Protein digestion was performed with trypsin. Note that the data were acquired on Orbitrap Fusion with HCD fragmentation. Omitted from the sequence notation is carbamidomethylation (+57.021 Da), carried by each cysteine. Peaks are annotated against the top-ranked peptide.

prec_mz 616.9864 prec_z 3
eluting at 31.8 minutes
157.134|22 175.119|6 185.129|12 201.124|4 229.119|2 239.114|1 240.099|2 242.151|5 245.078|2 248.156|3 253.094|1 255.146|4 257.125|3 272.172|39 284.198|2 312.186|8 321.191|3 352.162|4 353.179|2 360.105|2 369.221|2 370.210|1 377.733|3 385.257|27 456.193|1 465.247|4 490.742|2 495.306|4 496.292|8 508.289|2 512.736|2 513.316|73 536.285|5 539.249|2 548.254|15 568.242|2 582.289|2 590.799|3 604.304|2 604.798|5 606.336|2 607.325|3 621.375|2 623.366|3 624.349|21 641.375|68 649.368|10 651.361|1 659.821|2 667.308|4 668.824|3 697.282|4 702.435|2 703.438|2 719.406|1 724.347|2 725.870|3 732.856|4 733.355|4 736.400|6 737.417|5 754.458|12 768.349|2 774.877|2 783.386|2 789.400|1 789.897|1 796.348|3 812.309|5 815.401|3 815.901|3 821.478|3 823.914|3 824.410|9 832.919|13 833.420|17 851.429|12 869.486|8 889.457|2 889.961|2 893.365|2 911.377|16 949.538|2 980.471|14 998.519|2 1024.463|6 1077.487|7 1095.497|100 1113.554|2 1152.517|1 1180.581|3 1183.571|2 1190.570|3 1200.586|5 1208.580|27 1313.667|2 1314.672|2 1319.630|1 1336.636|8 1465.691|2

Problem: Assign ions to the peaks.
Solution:
- 175.119: y1 +R
- 272.172: y2 +P
- 385.257: y3 +L
- 513.316: y4 +Q
- 641.375: y5 +Q
- 321.191: y5(2+)
- 754.458: y6 +L
- 377.733: y6(2+)
- 869.486: y7 +D
- 1113.554: y9 +DE
- 1200.586: y10 +S
- 1313.667: y11 +L
- 725.870: y12(2+) +H
- 783.386: y13(2+) +D
- 832.919: y14(2+) +V
- 889.457: y15(2+) +L
- 185.129: b2 +AL
- 284.198: b3 +V
- 536.285: b5 +DH
- 649.368: b6 +L
- 736.400: b7 +S
- 851.429: b8 +D
- 980.471: b9 +E
- 490.742: b9(2+)
- 1095.497: b10 +D
- 548.254: b10(2+)
- 1208.580: b11 +L
- 604.798: b11(2+)
- 1336.636: b12 +Q
- 668.824: b12(2+)
- 732.856: b13(2+) +Q
- 789.400: b14(2+) +L
- 255.146: y2-NH3
- 495.306: y4-H2O
- 496.292: y4-NH3
- 624.349: y5-NH3
- 369.221: y6-NH3(2+)
- 1183.571: y10-NH3
- 774.877: y13-NH3(2+)
- 823.914: y14-H2O(2+)
- 824.410: y14-NH3(2+)
- 833.420: b8-H2O
- 1077.487: b10-H2O
- 539.249: b10-H2O(2+)
- 1190.570: b11-H2O
- 659.821: b12-H2O(2+)
- 724.347: b13-NH3(2+)
- 157.134: a2
- 508.289: a5
- 621.375: a6
- 1180.581: a11
- 201.124: LS internal
- 229.119: DL internal
- 242.151: LQ internal
- 245.078: DE internal
- 253.094: DH internal
- 257.125: QQ internal
- 352.162: VDH internal
- 360.105: DED internal
- 370.210: LQQ internal
- 465.247: LVDH internal
- 733.355: b13(2+) iso1
- 789.897: b14(2+) iso1
- 889.961: y15(2+) iso1
- 1314.672: y11 iso1

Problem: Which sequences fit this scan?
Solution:
- ALVDHLSDEDLQQLPR [confident]

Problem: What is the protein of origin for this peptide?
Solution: Pyruvate dehydrogenase E1 component (aceE, A0A0D8FY29), residues 400 to 415.

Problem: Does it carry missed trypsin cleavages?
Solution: No, none.

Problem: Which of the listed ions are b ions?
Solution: b2, b3, b5, b6, b7, b8, b9, b10, b11, b12, b13 and b14.